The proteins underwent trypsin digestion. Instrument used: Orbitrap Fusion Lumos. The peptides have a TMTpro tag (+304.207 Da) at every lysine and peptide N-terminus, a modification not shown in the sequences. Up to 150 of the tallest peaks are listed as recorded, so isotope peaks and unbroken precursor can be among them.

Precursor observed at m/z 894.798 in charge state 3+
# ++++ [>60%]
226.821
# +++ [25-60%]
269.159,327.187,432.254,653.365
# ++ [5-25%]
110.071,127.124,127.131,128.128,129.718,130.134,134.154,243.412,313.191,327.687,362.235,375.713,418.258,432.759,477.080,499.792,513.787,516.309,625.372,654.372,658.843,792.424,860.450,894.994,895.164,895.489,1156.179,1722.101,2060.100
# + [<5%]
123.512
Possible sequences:
#1 GPGHPLYMTGPAVHVYDGFIHL | high, 90%
Calculated mass: 2681.3749 Da | Bond coverage: 8 of 21 | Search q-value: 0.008 | Precursor neutral mass: 2681.372 Da | Order not shown by the fragments: P2-G3, M8-H14, V15-I20, H21-L22
Labelled peaks: imm H = 110.071 | reporter = 127.124 | reporter = 127.131 | reporter = 128.128 | reporter = 130.134 | reporter = 134.154 | y2 = 269.159 | b4 2+ = 327.187 | b4 2+ isotope = 327.687 | b1 = 362.235 | b5 2+ = 375.713 | b6 2+ = 432.254 | b6 2+ isotope = 432.759 | b7 2+ = 513.787 | b3 = 516.309 | a4 = 625.372 | b4 = 653.365 | b4 isotope = 654.372 | b14 2+ = 860.450